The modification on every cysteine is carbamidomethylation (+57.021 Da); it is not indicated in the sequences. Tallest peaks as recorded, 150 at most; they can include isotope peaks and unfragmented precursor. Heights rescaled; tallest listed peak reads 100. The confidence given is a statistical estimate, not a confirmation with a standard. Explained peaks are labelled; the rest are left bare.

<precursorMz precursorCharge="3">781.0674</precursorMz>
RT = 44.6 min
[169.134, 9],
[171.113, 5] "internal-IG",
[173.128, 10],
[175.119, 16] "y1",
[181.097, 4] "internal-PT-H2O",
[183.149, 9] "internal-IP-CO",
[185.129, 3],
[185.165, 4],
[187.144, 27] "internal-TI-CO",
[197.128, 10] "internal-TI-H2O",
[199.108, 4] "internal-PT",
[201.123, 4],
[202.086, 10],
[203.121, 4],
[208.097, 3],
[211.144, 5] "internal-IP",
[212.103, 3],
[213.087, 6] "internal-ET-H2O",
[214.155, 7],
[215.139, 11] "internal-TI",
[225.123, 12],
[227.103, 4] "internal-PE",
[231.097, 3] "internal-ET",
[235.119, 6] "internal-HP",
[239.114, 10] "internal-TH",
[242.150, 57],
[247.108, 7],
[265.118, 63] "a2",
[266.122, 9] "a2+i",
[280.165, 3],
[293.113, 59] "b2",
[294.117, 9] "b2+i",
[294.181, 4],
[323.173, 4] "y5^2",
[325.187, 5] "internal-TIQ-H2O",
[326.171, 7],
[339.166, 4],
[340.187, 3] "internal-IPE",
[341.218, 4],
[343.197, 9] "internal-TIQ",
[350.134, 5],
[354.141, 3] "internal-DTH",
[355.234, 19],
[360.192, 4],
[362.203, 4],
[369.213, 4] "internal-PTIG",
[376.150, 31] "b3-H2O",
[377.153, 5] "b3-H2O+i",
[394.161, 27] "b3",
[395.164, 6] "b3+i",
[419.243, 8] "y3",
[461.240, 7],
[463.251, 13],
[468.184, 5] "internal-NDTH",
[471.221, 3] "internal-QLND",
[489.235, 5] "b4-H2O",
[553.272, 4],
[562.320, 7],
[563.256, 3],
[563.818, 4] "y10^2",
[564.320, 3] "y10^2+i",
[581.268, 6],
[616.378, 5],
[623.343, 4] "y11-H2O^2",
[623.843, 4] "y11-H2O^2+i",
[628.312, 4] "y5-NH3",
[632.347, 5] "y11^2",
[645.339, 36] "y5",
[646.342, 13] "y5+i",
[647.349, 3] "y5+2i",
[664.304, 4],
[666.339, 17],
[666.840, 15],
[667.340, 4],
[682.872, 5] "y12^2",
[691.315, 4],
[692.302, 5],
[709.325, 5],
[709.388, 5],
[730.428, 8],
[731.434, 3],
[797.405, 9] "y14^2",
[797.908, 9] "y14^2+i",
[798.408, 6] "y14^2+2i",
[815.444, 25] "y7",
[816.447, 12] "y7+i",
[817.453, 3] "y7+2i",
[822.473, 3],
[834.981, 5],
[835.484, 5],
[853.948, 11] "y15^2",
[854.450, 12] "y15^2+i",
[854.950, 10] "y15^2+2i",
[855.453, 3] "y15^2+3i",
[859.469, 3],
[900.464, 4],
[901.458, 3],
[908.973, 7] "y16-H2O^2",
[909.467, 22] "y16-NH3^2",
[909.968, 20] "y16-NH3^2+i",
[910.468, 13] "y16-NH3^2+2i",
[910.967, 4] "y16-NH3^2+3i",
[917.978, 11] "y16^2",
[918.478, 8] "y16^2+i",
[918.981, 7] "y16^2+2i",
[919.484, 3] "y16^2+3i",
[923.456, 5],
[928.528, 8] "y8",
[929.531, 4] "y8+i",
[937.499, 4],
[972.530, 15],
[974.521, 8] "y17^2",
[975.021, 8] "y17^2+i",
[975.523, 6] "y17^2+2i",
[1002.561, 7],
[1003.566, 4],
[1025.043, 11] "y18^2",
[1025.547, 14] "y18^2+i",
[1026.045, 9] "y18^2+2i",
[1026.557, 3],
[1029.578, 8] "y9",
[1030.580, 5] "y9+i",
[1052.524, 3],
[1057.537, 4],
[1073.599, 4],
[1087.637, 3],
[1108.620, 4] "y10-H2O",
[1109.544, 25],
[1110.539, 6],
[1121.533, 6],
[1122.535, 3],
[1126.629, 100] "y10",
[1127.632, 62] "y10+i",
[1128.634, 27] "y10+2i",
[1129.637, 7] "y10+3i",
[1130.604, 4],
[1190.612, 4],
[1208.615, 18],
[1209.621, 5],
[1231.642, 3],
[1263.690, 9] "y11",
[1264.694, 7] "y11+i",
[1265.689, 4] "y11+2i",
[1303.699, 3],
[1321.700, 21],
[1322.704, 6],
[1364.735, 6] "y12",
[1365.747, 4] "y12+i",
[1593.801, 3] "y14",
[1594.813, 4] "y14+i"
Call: YETIQLNDTHPTIGIPELMR [firm, 99%]
Molecular formula: C103H165N27O33S
Precursor error: +0.8 ppm
Protein's organism: Aliivibrio salmonicida
Probably co-isolated: IQLVGDDLFVTNTK/2 at m/z 781.93, with b2 242.150, b3 355.234, y3 362.203, y4 463.251, y5 562.320, y6 709.388, y7 822.473, y8 937.499, y9 1052.524, y10 1109.544, y11 1208.615, y12 1321.700

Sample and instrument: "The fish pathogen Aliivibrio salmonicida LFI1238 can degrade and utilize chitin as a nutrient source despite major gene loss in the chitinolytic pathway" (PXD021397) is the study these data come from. Sample from Aliivibrio salmonicida LFI1238. The study tests whether the fish pathogen Aliivibrio salmonicida LFI1238 can degrade and use chitin despite gene decay in its chitinolytic pathway. Proteomics was done on cultures grown on beta-chitin as the sole carbon source, split into supernatant, cell pellet and substrate-bound fractions, to detect the chitinase and lytic polysaccharide monooxygenases. Sample conditions: strain: LFI1238; medium: minimal medium with 1% beta-chitin as sole carbon source; time: mid-exponential phase. The enzyme used for digestion was trypsin. Measured on Q Exactive (HCD).